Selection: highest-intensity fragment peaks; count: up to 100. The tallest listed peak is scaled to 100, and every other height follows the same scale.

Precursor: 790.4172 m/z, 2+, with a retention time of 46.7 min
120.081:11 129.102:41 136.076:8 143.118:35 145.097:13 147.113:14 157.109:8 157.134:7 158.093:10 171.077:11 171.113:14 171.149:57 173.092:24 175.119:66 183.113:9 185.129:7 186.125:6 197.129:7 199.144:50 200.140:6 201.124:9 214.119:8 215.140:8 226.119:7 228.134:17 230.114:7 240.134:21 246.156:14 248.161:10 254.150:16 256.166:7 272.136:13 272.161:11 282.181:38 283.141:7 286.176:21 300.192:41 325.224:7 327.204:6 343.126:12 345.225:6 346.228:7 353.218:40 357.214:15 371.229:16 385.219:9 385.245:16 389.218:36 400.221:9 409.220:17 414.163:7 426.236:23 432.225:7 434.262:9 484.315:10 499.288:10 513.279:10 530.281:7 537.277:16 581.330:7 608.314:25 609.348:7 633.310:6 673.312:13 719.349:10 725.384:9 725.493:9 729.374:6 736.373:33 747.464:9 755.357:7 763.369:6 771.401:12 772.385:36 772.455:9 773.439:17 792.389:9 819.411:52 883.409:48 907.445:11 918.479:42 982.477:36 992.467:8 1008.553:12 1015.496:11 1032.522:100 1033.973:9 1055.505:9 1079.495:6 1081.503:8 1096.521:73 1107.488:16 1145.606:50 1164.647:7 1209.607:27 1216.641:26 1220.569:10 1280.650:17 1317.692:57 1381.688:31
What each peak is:
175.119  y_1 +R
246.156  y_2 +A
409.220  y_3 +Y
537.277  y_4 +Q
608.314  y_5 +A
736.373  y_6 +Q
883.409  y_7 +M(ox)
982.477  y_8 +V
1096.521  y_9 +N
1209.607  y_10 +L
1280.650  y_11 +A
1381.688  y_12 +T
199.144  b_2 +VV
300.192  b_3 +T
371.229  b_4 +A
484.315  b_5 +L
157.109  y_1-H2O
158.093  y_1-NH3
719.349  y_6-NH3
819.411  y_7-CH4SO
918.479  y_8-CH4SO
1032.522  y_9-CH4SO
1079.495  y_9-NH3
1145.606  y_10-CH4SO
1216.641  y_11-CH4SO
1317.692  y_12-CH4SO
282.181  b_3-H2O
353.218  b_4-H2O
581.330  b_6-NH3
171.149  a_2
254.150  internal VTA-H2O
272.161  internal VTA
286.176  internal TAL
327.204  internal LNV
385.245  internal VTAL
400.221  internal TALN
136.076  imm Y
Sequence: VVTALNVM(ox)QAQYAR, probability 0.99
Mods: oxidation on M8
Chemical formula: C68H114N20O21S
Calculated monoisotopic mass: 1578.8188 Da
Matched intensity: 60%
Protein match: Unconventional myosin-Ia (MYO1A, Q9UBC5)
Protein's organism: Homo sapiens

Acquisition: Material from Homo sapiens was analysed. Recorded for this sample: clinical group: histologically normal; time: fetal; material: gut; extract: basic reversed-phase peptide fractionation; method: basic reversed-phase fractionation, LTQ Orbitrap Elite; fraction: 02. Cleaved with trypsin. Fragmentation was carried out by HCD.